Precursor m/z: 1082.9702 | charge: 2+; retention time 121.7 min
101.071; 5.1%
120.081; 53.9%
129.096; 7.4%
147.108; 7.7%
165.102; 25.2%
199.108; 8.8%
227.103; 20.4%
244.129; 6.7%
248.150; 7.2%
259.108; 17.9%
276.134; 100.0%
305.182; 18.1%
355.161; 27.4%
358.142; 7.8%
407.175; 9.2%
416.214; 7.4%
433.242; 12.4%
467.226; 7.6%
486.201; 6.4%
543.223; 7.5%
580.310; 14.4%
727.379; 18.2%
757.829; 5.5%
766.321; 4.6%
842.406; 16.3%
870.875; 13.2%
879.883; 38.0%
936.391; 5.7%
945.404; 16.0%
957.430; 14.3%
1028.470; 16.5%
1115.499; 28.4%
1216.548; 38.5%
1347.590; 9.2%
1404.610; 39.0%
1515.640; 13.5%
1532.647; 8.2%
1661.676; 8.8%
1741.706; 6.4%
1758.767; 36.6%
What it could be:
1. FQMPEQGMTSADDFFQGTK: 0.99
Modified residues: none; Theoretical neutral mass: 2163.9241 Da; Mass error: +0.8 ppm; Cleavages seen: 13 of 18; Neutral mass: 2163.926 Da; Order taken from the database: F1-Q2, P4-Q6, G17-K19
Ion assignments: 101.071 imm. Q | 120.081 imm. F | 199.108 PE-CO internal | 227.103 PE internal | 259.108 b2-NH3 | 276.134 b2 | 305.182 y3 | 355.161 PEQ internal | 358.142 MPE internal | 407.175 b3 | 416.214 y4-NH3 | 433.242 y4 | 486.201 QMPE internal | 543.223 PEQGM internal | 580.310 y5 | 727.379 y6 | 757.829 y14-H2O(2+) | 842.406 y7 | 870.875 y16-H2O(2+) | 879.883 y16(2+) | 945.404 y17(2+) | 957.430 y8 | 1028.470 y9 | 1115.499 y10 | 1216.548 y11 | 1347.590 y12 | 1404.610 y13 | 1515.640 y14-NH3 | 1758.767 y16

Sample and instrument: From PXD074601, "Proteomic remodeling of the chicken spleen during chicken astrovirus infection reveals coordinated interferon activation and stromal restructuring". The sample comes from Gallus gallus. Spleen homogenized in SDS buffer, FASP digestion with trypsin/LysC after TCEP reduction and MMTS alkylation; nanoAcquity UPLC RP-18 160 min gradient, Q Exactive, data-dependent top-12 MS/MS, label-free quantification. Sample conditions: strain: specific-pathogen-free White Leghorn; material: spleen; time: 4 days post-infection. The protease here was trypsin. The spectra were recorded on Q Exactive.